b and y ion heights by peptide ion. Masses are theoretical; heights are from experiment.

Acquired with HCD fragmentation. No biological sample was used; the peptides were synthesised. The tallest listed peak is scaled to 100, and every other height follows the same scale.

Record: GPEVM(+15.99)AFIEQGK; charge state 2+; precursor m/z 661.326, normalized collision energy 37
147.113 11 [y1], 155.081 92 [b2], 204.134 32 [y2], 284.124 100 [b3], 332.193 43 [y3], 383.193 9 [b4], 461.235 48 [y4], 574.320 30 [y5]
601.265 3 [b6], 632.816 2 [y11^2], 721.388 25 [y6], 748.333 2 [b7], 792.425 32 [y7], 861.417 1 [b8], 939.460 14 [y8], 1038.529 5 [y9]
1167.571 2 [y10]

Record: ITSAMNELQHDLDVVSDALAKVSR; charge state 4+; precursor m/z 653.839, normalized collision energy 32
175.119 8 [y1], 215.139 68 [b2], 262.151 9 [y2], 280.679 5 [y5^2], 337.221 11 [y6^2], 361.219 20 [y3], 372.740 34 [y7^2], 430.253 6 [y8^2]
473.769 32 [y9^2], 489.314 29 [y4], 504.249 4 [b5], 523.304 28 [y10^2], 542.293 5 [y15^3], 560.352 55 [y5], 572.838 11 [y11^2], 622.674 8 [y17^3]
630.351 5 [y12^2], 665.688 7 [y18^3], 673.436 33 [y6], 686.893 10 [y13^2], 703.703 34 [y19^3], 744.473 24 [y7], 747.383 37 [y20^3], 771.062 31 [y21^3]
800.073 99 [y22^3], 812.936 37 [y15^2], 833.755 47 [y23^3], 859.500 30 [y8], 876.966 12 [y16^2], 933.508 22 [y17^2], 946.532 100 [y9], 998.029 9 [y18^2]
1045.600 30 [y10], 1055.050 16 [y19^2], 1120.571 14 [y20^2], 1144.668 9 [y11], 1353.647 16 [b12]

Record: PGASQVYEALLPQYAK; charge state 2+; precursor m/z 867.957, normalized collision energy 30
147.113 8 [y1], 155.081 14 [b2], 218.150 11 [y2], 226.119 37 [b3], 313.151 13 [b4], 381.213 18 [y3], 441.209 27 [b5], 509.272 4 [y4]
540.278 29 [b6], 606.325 100 [y5], 703.341 8 [b7], 719.409 19 [y6], 832.384 7 [b8], 832.493 5 [y7], 903.421 8 [b9], 903.530 7 [y8]
1016.505 15 [b10], 1032.572 13 [y9], 1129.589 13 [b11], 1195.636 25 [y10], 1294.704 10 [y11], 1422.763 2 [y12], 1509.795 2 [y13]

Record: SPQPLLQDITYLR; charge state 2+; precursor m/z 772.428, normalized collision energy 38
175.119 49 [y1], 185.092 10 [b2], 288.203 18 [y2], 313.151 8 [b3], 451.266 21 [y3], 552.314 49 [y4], 665.398 83 [y5], 780.425 72 [y6]
908.484 100 [y7], 1021.568 87 [y8], 1231.704 35 [y10]

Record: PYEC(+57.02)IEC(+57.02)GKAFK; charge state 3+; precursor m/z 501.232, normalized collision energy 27
147.113 26 [y1], 183.113 1 [y3^2], 247.160 1 [y4^2], 261.123 38 [b2], 275.671 4 [y5^2], 294.181 14 [y2], 355.686 27 [y6^2], 365.218 19 [y3]
390.166 25 [b3], 420.208 8 [y7^2], 476.750 8 [y8^2], 493.313 5 [y4], 550.197 60 [b4], 550.335 35 [y5], 556.765 50 [y9^2], 569.239 1 [b9^2]
604.757 14 [b10^2], 621.286 83 [y10^2], 663.281 26 [b5], 678.292 5 [b11^2], 702.818 100 [y11^2], 710.365 60 [y6], 792.323 12 [b6], 839.408 36 [y7]
952.492 13 [y8], 1009.375 1 [b8], 1112.523 10 [y9], 1137.470 1 [b9], 1208.507 1 [b10], 1241.565 1 [y10]

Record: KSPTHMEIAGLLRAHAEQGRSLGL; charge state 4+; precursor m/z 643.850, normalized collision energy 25
132.102 5 [y1], 189.123 3 [y2], 216.134 6 [b2], 276.150 3 [b5^2], 341.671 2 [b6^2], 365.714 2 [y7^2], 406.192 12 [b7^2], 462.734 15 [b8^2]
498.253 10 [b9^2], 550.313 2 [y16^3], 551.294 8 [b5], 571.979 3 [b16^3], 588.008 4 [y17^3], 602.362 3 [y6], 614.993 6 [b17^3], 639.847 100 [b12^2]
657.679 4 [b18^3], 674.702 6 [y19^3], 704.394 7 [y13^2], 720.388 9 [y20^3], 730.421 6 [y7], 754.071 5 [y21^3], 786.422 34 [y22^3], 789.447 28 [y15^2]
811.377 4 [b7], 814.432 3 [b23^3], 815.432 36 [y23^3], 821.946 2 [b15^2], 824.966 33 [y16^2], 859.463 3 [y8], 881.508 10 [y17^2], 930.500 2 [y9]
946.029 10 [y18^2], 1011.549 4 [y19^2]

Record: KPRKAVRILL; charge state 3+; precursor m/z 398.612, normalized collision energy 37
132.102 20 [y1], 245.186 9 [y2], 340.732 3 [b6^2], 418.783 6 [b7^2], 484.840 4 [y8^2], 510.351 5 [b4], 533.366 100 [y9^2], 613.440 6 [y5]
684.477 12 [y6], 812.572 24 [y7]

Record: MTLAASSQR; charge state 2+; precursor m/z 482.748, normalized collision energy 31
175.119 6 [y1], 233.095 29 [b2], 274.643 1 [y5^2], 303.178 2 [y2], 310.162 1 [y6^2], 346.180 7 [b3], 366.704 2 [y7^2], 390.210 7 [y3]
417.217 4 [b4], 477.242 31 [y4], 488.254 1 [b5], 548.279 71 [y5], 619.316 100 [y6], 732.400 77 [y7], 833.448 27 [y8]

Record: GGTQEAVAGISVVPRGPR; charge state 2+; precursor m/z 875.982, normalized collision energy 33
175.119 39 [y1], 216.098 17 [b3], 272.172 15 [y2], 329.193 42 [y3], 344.156 16 [b4], 473.199 22 [b5], 519.314 12 [y10^2], 544.236 41 [b6]
554.833 22 [y11^2], 582.347 48 [y5], 604.367 17 [y12^2], 639.886 100 [y13^2], 643.305 22 [b7], 681.415 14 [y6], 704.407 20 [y14^2], 714.342 15 [b8]
768.436 30 [y15^2], 780.484 12 [y7], 818.960 22 [y16^2], 884.447 10 [b10], 971.479 8 [b11], 980.600 9 [y9], 1037.621 53 [y10], 1108.659 89 [y11]
1207.727 30 [y12], 1278.764 19 [y13], 1407.807 11 [y14], 1576.844 12 [b17]

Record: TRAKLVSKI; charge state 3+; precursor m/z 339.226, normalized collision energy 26
132.102 15 [y1], 223.652 3 [y4^2], 229.148 8 [b4^2], 258.156 15 [b2], 260.197 23 [y2], 280.194 8 [y5^2], 285.690 45 [b5^2], 329.193 12 [b3]
335.224 10 [b6^2], 347.229 53 [y3], 378.740 6 [b7^2], 379.760 1 [y7^2], 442.787 36 [b8^2], 446.297 59 [y4], 457.288 100 [b4], 457.811 2 [y8^2]
559.381 12 [y5], 570.372 19 [b5], 669.441 22 [b6], 756.473 10 [b7]

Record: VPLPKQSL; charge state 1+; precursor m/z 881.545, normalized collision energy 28
197.128 4 [b2], 310.213 3 [b3], 347.193 7 [y3], 407.265 3 [b4], 475.287 3 [y4], 535.360 10 [b5], 572.340 100 [y5], 663.419 15 [b6]
685.424 11 [y6], 750.451 9 [b7], 782.477 14 [y7]